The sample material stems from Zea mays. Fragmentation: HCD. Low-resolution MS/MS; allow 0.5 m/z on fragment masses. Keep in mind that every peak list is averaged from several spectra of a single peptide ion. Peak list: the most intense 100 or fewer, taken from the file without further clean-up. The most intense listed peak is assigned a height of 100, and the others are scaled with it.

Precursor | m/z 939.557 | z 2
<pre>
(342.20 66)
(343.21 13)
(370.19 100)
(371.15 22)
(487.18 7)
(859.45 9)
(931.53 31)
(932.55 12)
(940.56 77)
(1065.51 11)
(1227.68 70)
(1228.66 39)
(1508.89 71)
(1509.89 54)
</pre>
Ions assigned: y8 (859.45); y12 (1227.68); y15 (1508.89); b4 (370.19); a4 (342.20); b4 isotope (371.15); y12 isotope (1228.66); y15 isotope (1509.89)
Matches:
1) KGAIPALPTVATAQDLIAK: 60%
2) another sequence or form: 40%